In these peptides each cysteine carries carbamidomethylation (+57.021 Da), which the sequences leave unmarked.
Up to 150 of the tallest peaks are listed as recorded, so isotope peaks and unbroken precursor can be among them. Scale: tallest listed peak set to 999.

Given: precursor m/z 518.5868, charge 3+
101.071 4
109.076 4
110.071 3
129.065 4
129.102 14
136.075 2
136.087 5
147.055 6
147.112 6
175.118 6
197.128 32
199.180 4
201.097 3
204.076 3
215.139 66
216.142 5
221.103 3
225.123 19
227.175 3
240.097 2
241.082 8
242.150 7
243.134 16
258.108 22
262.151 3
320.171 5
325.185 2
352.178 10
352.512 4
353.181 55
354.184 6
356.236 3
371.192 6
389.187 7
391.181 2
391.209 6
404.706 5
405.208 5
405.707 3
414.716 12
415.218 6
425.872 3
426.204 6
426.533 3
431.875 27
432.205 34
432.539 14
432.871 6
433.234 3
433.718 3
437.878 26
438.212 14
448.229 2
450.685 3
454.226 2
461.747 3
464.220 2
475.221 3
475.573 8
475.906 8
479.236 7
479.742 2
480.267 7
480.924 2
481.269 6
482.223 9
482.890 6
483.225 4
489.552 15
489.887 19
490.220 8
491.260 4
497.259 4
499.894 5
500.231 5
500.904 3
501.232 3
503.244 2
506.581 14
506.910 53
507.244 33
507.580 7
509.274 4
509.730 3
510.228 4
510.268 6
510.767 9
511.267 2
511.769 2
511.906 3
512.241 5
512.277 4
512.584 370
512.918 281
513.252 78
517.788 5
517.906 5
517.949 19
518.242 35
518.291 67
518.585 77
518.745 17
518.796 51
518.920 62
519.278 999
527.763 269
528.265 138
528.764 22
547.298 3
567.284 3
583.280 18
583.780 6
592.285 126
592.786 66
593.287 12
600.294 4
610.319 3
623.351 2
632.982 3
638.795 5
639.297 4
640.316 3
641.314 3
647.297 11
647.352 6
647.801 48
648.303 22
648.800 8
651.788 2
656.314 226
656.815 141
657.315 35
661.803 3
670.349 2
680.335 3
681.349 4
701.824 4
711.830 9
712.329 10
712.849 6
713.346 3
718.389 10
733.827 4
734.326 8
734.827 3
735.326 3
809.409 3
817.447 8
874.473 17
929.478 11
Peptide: EIQEPECRHLSR
Estimated confidence: near certain
Runners-up: -
Molecular formula: C63H104N22O22S
Theoretical neutral mass: 1552.7416 Da
Mass error: -2.0 ppm
Matched intensity: 56%
Bonds covered: 8 of 11
Observed mass: 1552.739 Da
Stretches of unproven order: C7-L10
Marked peaks:
512.584: precursor-H2O+++
512.918: precursor-H2O+++ isotope
527.763: y_8++
656.314: y_10++
656.815: y_10++ isotope
528.265: y_8++ isotope
592.285: y_9++
513.252: precursor-H2O+++ 2nd isotope
518.585: precursor+++
592.786: y_9++ isotope
215.139: a_2
518.920: precursor+++ isotope
353.181: b_3-H2O
647.801: y_10-NH3++
657.315: y_10++ 2nd isotope
437.878: y_10+++
258.108: QE internal
648.303: y_10-NH3++ isotope
528.764: y_8++ 2nd isotope
225.123: b_2-H2O
583.280: y_9-H2O++
243.134: b_2
438.212: y_10+++ isotope
593.287: y_9++ 2nd isotope
414.716: y_6++
482.223: b_4-H2O
475.573: y_11+++
475.906: y_11+++ isotope
648.800: y_10-NH3++ 2nd isotope
242.150: IQ internal
479.236: y_7++
354.184: b_3-H2O isotope
583.780: y_9-H2O++ isotope
415.218: y_6++ isotope
371.192: b_3
175.118: y_1
712.849: y_11++
216.142: a_2 isotope
483.225: b_4-H2O isotope
101.071: imm. Q
713.346: y_11++ isotope
262.151: y_2
110.071: imm. H
567.284: CRHL internal
479.742: y_7++ isotope
240.097: QE-H2O internal

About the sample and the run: Sample conditions: run type: standard. The data were collected using HCD fragmentation. Sample: chemically synthesised peptides.